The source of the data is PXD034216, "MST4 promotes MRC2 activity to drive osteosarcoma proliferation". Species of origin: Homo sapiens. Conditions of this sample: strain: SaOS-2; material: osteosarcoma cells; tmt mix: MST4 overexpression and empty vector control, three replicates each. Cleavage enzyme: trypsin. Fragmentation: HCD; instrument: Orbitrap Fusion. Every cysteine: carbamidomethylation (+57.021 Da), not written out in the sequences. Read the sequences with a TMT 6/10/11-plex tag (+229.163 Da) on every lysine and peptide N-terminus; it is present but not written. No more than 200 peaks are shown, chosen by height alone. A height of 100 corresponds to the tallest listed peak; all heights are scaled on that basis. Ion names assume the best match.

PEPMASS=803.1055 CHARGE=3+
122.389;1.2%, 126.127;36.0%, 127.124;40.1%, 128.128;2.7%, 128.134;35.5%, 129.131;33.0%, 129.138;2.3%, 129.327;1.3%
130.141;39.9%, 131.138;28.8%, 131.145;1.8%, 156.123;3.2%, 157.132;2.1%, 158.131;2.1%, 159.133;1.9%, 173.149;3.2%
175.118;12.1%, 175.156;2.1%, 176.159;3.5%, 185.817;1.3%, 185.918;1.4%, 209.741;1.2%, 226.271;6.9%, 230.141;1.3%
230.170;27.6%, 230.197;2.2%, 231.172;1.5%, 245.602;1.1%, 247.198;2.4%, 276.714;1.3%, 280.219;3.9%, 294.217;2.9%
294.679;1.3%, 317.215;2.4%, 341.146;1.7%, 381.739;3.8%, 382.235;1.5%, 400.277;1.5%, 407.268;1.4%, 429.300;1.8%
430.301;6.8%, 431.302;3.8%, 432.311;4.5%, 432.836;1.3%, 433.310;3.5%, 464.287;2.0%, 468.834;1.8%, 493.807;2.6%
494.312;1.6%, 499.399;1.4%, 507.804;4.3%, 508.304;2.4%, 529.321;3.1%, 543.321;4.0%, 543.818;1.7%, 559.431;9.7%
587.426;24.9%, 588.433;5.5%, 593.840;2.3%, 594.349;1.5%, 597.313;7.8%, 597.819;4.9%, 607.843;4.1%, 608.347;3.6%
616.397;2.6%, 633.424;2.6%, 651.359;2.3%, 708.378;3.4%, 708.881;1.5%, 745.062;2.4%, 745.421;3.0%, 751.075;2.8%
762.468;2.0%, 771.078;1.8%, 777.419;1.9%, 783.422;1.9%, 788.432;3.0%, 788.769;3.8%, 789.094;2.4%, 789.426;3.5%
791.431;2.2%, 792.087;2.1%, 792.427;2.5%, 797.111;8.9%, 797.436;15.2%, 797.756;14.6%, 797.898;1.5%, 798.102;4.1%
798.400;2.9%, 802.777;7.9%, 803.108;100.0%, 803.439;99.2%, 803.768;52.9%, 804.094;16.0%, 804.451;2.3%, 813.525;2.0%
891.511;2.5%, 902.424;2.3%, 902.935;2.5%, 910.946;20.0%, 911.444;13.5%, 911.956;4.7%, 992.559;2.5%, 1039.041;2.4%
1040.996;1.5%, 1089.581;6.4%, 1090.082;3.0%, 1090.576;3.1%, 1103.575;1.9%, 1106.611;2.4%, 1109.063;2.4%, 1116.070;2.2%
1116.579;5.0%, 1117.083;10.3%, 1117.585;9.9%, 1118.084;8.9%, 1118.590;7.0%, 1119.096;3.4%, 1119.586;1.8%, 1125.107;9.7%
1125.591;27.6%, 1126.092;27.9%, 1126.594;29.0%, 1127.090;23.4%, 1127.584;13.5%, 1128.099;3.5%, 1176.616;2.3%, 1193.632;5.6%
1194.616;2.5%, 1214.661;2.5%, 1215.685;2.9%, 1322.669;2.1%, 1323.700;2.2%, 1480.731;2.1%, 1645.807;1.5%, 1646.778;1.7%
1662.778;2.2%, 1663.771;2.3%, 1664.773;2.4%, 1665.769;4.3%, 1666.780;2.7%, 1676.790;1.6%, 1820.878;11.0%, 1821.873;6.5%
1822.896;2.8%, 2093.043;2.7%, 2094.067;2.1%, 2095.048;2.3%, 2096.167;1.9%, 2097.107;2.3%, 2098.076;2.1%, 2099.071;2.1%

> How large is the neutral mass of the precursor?
Evaluating 3 × (m/z − 1.00728) gives 2406.295 Da.

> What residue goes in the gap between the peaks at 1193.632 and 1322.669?
For a gap of 129.037, the match is glutamate (E), with residue mass 129.043.

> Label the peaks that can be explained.
* 175.118 = y1
* 633.424 = y3
* 317.215 = y3(2+)
* 762.468 = y4
* 381.739 = y4(2+)
* 891.511 = y5
* 992.559 = y6
* 1106.611 = y7
* 1193.632 = y8
* 597.313 = y8(2+)
* 1322.669 = y9
* 1480.731 = y11
* 797.898 = y12(2+)
* 1820.878 = y14
* 910.946 = y14(2+)
* 587.426 = b1
* 294.217 = b1(2+)
* 813.525 = b3
* 407.268 = b3(2+)
* 464.287 = b4(2+)
* 507.804 = b5(2+)
* 543.321 = b6(2+)
* 1214.661 = b7
* 607.843 = b7(2+)
* 651.359 = b8(2+)
* 708.378 = b9(2+)
* 1117.083 = b14(2+)
* 616.397 = y3-NH3
* 1089.581 = y7-NH3
* 1176.616 = y8-NH3
* 902.424 = y14-NH3(2+)
* 559.431 = a1
* 797.111 = prec-H2O(3+)
* 797.436 = prec-NH3(3+)
* 803.108 = prec(3+)
* 341.146 = int PEN
* 230.170 = whole tag
* 126.127 = tag reporter
* 127.124 = tag reporter
* 128.128 = tag reporter
* 128.134 = tag reporter
* 129.131 = tag reporter
* 129.138 = tag reporter
* 130.141 = tag reporter
* 131.138 = tag reporter
* 131.145 = tag reporter
* 231.172 = whole tag iso1
* 508.304 = b5(2+) iso1
* 543.818 = b6(2+) iso1
* 588.433 = b1 iso1
* 597.819 = y8(2+) iso1
* 608.347 = b7(2+) iso1
* 708.881 = b9(2+) iso1
* 798.400 = y12(2+) iso1
* 803.439 = prec(3+) iso1
* 803.768 = prec(3+) iso2
* 911.444 = y14(2+) iso1
* 1090.576 = y7-NH3 iso1
* 1117.585 = b14(2+) iso1
* 1118.084 = b14(2+) iso2
* 1118.590 = b14(2+) iso3
* 1821.873 = y14 iso1

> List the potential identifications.
KPENSAESNTEETKR
Reliability: 99%

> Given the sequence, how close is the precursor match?
Calculated m/z: 803.1059; error: -0.5 ppm.